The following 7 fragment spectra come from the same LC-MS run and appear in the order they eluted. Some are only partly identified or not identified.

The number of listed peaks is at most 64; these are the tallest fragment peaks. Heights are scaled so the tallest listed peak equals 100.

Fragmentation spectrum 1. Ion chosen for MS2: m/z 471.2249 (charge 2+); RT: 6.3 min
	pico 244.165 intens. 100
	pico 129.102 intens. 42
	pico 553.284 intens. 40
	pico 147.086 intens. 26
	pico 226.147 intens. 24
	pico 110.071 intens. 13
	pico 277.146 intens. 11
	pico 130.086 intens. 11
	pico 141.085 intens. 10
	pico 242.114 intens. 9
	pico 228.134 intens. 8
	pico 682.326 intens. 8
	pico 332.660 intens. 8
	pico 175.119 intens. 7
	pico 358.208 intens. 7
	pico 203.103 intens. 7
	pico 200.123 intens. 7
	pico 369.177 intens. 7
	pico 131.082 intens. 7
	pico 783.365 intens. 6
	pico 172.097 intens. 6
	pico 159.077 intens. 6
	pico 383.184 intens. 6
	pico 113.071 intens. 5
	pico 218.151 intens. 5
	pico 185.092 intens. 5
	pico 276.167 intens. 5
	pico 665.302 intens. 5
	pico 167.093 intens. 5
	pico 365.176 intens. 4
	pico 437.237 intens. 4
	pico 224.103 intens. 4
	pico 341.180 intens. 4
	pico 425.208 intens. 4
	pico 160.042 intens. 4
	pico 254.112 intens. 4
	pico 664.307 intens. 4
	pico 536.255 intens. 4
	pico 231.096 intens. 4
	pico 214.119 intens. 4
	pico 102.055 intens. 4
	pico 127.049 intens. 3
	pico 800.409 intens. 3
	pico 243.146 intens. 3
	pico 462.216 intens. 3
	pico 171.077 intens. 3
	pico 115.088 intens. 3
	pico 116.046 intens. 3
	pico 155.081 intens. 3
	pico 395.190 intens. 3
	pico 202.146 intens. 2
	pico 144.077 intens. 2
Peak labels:
- y1 +R, 175.119
- y4 +PH(cam)S, 553.284
- y4^2+, 277.146
- y5 +E, 682.326
- b2 +GT, 159.077
- y4-NH3, 536.255
- y5-NH3, 665.302
- y5-H2O^2+, 332.660
- y6-H2O^2+, 383.184
- b3-H2O, 242.114
- a2, 131.082
- prec-H2O^2+, 462.216
- E immonium, 102.055
- H immonium, 110.071
Hits:
* GTTEPH(cam)SR (prob. 0.70)
Precursor neutral mass: 940.435 Da

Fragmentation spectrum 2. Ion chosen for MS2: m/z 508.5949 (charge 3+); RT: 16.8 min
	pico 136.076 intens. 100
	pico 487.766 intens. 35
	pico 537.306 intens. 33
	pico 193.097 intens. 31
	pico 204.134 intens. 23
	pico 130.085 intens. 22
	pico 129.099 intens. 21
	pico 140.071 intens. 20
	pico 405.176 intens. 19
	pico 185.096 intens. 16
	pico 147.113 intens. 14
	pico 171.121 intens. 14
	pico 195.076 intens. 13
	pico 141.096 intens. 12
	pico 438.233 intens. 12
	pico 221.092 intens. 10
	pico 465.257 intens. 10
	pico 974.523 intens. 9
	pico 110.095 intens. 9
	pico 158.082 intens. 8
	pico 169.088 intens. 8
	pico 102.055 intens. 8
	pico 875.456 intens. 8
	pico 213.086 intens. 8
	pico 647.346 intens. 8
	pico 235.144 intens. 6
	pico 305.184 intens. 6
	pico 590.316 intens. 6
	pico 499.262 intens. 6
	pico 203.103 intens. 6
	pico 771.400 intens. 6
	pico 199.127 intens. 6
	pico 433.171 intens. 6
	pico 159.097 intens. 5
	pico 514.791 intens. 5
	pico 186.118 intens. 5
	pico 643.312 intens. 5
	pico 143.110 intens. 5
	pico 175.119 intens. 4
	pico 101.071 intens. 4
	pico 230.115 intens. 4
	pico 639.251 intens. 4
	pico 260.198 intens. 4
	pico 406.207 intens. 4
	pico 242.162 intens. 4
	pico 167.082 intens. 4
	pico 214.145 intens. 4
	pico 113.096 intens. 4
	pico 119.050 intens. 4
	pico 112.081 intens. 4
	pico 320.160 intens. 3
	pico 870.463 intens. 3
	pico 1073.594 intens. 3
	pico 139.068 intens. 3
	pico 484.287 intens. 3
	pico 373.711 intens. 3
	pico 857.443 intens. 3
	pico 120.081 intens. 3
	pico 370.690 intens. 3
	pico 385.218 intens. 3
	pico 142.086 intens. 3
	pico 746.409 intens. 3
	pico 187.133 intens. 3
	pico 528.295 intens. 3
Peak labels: none made
Hits: not identified
Precursor neutral mass: 1522.763 Da

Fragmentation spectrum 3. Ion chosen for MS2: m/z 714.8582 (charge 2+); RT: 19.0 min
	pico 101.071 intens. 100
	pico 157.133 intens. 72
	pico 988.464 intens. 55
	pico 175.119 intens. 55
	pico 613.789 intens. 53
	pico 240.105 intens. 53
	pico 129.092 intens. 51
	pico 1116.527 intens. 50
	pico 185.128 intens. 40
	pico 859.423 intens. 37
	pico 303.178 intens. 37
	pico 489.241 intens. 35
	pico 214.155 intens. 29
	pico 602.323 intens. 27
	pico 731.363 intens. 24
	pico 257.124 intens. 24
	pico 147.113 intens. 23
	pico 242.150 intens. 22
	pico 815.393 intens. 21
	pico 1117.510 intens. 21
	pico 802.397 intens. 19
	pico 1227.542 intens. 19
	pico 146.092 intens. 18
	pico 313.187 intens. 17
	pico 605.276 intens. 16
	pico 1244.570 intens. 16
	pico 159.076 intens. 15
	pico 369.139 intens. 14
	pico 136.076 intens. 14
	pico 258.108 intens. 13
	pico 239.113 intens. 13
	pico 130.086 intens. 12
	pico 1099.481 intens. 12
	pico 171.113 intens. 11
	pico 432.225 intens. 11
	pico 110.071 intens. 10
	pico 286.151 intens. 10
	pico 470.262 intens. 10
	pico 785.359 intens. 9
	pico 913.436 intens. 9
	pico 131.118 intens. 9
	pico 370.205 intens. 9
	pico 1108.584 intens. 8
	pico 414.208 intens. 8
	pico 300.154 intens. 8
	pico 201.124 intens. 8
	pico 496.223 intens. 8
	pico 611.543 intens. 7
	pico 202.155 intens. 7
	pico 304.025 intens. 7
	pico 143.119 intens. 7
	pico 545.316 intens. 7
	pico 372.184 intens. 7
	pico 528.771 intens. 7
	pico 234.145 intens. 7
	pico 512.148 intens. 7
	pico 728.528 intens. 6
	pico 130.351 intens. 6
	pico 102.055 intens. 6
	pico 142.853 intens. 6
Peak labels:
- y1 +R, 175.119
- y2 +Q, 303.178
- y3 +E(cam), 489.241
- y4 +I, 602.323
- y5 +E, 731.363
- y6 +Q, 859.423
- y7 +E, 988.464
- y8 +Q, 1116.527
- y9 +Q, 1244.570
- b2 +AL, 185.128
- b3 +Q, 313.187
- y2-NH3, 286.151
- y8-NH3, 1099.481
- y9-NH3, 1227.542
- y9-H2O^2+, 613.789
- a2, 157.133
- internal LQ-CO, 214.155
- internal LQ, 242.150
- internal QQ, 257.124
- internal QE, 258.108
- internal IE(cam), 300.154
- internal LQQ, 370.205
- Q immonium, 101.071
- E immonium, 102.055
Hits:
* ALQQEQEIE(cam)QR (prob. 0.70)
Precursor neutral mass: 1427.702 Da

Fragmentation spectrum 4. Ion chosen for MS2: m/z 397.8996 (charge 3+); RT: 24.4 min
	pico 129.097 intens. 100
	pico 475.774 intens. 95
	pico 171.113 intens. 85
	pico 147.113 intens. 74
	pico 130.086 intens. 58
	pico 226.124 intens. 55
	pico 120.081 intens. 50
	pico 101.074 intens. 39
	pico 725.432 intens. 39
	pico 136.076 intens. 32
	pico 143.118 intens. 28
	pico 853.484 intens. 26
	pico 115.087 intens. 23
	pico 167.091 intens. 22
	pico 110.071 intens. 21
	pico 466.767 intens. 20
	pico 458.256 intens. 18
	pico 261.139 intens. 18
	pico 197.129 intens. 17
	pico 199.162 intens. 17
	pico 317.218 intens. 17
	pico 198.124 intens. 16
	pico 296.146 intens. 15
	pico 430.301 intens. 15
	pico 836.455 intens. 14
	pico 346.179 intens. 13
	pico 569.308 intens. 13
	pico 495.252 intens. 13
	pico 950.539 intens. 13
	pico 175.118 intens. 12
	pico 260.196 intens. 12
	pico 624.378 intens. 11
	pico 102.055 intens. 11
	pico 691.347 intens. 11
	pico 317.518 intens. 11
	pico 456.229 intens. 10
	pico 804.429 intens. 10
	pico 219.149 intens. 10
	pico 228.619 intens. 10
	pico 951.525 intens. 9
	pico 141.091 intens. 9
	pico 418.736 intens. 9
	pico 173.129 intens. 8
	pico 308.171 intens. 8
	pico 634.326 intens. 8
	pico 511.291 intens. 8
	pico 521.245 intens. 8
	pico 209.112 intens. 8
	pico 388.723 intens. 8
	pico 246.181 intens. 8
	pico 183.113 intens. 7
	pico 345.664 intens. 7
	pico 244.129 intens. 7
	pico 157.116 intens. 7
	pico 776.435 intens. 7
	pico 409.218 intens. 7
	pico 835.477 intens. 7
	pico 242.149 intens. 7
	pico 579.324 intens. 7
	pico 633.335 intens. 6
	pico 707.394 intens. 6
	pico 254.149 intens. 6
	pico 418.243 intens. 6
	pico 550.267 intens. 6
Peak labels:
- y1 +K, 147.113
- y2 +L, 260.196
- y3 +G, 317.218
- y4 +L, 430.301
- y5 +H(cam), 624.378
- y6 +T, 725.432
- y7 +Q, 853.484
- y8 +P, 950.539
- y8^2+, 475.774
- y8^3+, 317.518
- y9^2+ +A, 511.291
- b2 +LG, 171.113
- b3 +A, 242.149
- y1-NH3, 130.086
- y7-H2O, 835.477
- y7-NH3, 836.455
- y7-H2O^2+, 418.243
- y7-NH3^2+, 418.736
- y8-H2O^2+, 466.767
- a2, 143.118
- internal H(cam)L, 308.171
- internal TH(cam)L, 409.218
- internal PQTH(cam), 521.245
- internal PQTH(cam)L, 634.326
- internal PQTH(cam)LG, 691.347
- H immonium, 110.071
Hits:
* LGAPQTH(cam)LGLK (prob. 0.90)
Mods: carbamidomethylation on H7; Chemical formula: C53H90N16O15; Precursor error: -0.2 ppm; Cleavages seen: 9 of 10; Precursor neutral mass: 1190.677 Da; Order not fixed by the main ion series: L1-G2

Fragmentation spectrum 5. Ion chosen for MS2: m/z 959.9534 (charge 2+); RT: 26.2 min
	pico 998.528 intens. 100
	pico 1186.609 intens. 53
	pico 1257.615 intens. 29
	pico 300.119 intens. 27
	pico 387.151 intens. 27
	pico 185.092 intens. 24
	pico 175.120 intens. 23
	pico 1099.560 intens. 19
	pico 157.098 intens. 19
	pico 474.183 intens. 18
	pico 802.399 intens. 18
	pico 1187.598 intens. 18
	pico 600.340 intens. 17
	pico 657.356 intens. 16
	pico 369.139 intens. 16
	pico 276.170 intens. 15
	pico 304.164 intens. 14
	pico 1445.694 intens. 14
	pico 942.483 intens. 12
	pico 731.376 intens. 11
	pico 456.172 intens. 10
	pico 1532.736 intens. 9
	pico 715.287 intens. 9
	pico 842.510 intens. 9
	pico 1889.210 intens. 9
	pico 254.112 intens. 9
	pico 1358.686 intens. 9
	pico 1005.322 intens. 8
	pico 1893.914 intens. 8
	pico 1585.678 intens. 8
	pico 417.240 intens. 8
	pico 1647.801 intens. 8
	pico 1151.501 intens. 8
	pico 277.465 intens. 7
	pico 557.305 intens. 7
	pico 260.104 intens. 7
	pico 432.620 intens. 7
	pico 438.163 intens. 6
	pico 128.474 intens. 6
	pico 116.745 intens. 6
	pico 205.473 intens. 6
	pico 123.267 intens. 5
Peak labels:
- y1 +R, 175.120
- y2 +E, 304.164
- y3 +I, 417.240
- y5 +E(cam)Q, 731.376
- y6 +A, 802.399
- y8 +PV, 998.528
- y9 +T, 1099.560
- y10 +S, 1186.609
- y12 +TA, 1358.686
- y13 +S, 1445.694
- y14 +S, 1532.736
- y15 +D, 1647.801
- b2 +SP, 185.092
- b4 +SD, 387.151
- b5 +S, 474.183
- b3-H2O, 254.112
- b4-H2O, 369.139
- b5-H2O, 456.172
- b8-H2O, 715.287
- a2, 157.098
- internal PSD, 300.119
Hits:
* SPSDSSTASTPVAE(cam)QIER (prob. 0.70)
Precursor neutral mass: 1917.892 Da

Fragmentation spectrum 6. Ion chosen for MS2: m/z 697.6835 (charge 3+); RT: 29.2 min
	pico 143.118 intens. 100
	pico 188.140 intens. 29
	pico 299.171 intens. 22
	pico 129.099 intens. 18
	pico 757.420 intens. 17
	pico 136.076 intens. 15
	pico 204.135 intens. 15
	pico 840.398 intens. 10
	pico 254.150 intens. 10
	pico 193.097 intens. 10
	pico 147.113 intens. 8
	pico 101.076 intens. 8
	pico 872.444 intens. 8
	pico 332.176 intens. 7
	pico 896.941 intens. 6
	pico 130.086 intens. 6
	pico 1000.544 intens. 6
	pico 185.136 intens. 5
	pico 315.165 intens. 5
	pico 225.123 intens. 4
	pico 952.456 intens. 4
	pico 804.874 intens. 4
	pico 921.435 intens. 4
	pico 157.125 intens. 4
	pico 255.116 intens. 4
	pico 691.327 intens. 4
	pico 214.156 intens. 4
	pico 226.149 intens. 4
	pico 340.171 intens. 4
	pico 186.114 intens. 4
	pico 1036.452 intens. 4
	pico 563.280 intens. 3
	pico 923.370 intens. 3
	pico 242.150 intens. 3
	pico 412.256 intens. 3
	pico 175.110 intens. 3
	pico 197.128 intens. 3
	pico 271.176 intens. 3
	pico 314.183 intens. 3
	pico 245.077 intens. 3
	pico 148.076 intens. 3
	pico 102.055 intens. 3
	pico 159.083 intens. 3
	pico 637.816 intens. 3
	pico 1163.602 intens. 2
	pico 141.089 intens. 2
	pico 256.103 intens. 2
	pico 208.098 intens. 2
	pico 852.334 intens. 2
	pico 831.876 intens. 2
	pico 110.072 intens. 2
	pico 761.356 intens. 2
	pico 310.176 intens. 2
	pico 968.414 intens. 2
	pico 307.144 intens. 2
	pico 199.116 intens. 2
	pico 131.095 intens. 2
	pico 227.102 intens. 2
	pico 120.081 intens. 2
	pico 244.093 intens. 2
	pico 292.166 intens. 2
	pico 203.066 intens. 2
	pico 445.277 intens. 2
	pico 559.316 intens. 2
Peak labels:
- y1 +K, 147.113
- y2 +G, 204.135
- y4 +LQ, 445.277
- y5 +N, 559.316
- y7 +PT, 757.420
- y8 +D, 872.444
- y9 +K, 1000.544
- y10 +Y, 1163.602
- y13^2+ +DEN, 761.356
- y14^2+ +S, 804.874
- y15^2+ +A, 840.398
- y16^2+ +I, 896.941
- b2 +(cam)-LQ, 299.171
- b3 +I, 412.256
- y1-NH3, 130.086
- y3-H2O, 314.183
- y3-NH3, 315.165
- y15-NH3^2+, 831.876
- y17-NH3^2+, 952.456
- a1, 143.118
- a2, 271.176
- internal SD, 203.066
- internal QI-CO, 214.156
- internal QI, 242.150
- internal EN, 244.093
- internal DE, 245.077
- internal YK, 292.166
- E immonium, 102.055
- Y immonium, 136.076
Hits:
* (cam)-LQIASDENYKDPTNLQGK (prob. 0.70)
Precursor neutral mass: 2090.029 Da

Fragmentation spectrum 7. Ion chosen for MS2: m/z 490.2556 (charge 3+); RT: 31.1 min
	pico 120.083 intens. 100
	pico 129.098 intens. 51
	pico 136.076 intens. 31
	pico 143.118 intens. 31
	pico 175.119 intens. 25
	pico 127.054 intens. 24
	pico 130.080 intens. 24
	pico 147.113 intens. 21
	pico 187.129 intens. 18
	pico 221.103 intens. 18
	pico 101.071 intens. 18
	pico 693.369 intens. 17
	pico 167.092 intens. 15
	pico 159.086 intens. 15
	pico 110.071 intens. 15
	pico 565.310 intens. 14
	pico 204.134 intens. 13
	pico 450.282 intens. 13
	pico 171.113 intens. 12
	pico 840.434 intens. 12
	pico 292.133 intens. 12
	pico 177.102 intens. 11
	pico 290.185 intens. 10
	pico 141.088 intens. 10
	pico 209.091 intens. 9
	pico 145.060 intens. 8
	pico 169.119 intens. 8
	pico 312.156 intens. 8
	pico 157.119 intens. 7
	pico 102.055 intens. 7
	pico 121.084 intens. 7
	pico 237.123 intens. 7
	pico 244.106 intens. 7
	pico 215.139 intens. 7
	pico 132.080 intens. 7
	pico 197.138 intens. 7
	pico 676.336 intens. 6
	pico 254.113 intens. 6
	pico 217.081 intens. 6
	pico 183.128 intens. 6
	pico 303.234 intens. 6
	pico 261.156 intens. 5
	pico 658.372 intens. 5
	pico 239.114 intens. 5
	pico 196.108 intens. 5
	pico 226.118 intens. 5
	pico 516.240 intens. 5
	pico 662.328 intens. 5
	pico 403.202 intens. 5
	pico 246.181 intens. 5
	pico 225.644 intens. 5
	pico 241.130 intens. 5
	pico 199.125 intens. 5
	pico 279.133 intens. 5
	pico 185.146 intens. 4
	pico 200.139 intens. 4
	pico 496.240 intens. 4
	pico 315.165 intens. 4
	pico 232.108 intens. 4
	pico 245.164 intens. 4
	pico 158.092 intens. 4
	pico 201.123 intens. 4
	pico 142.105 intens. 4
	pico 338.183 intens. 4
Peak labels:
- y1 +R, 175.119
- y3 +FK, 450.282
- y3^2+, 225.644
- y4 +D, 565.310
- y5 +Q, 693.369
- y6 +F, 840.434
- b4, 516.240
- b5^2+ +L, 315.165
- y1-NH3, 158.092
- y5-NH3, 676.336
- y5-H2O^2+, 338.183
- b2-NH3, 226.118
- Q immonium, 101.071
- F immonium, 120.083
Hits:
* NKD(cam)TLFQDFKR (prob. 0.40)
* (cam)-NKDTLFQDFKR (prob. 0.20)
The peaks do not settle the modification site.
Precursor neutral mass: 1467.745 Da

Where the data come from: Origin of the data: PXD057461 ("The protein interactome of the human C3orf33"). The sample was prepared from Homo sapiens. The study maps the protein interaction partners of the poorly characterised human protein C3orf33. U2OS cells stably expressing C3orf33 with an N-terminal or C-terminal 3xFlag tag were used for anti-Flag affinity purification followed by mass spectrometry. The sample: strain: U2OS; material: cells; genotype: stable expression of 3xFlag-tagged C3orf33; treatment: anti-Flag affinity purification; medium: DMEM high glucose with 10% FBS; extract: anti-Flag bead eluate (3xFlag peptide competition). Proteins were digested with trypsin. Measured on Q Exactive.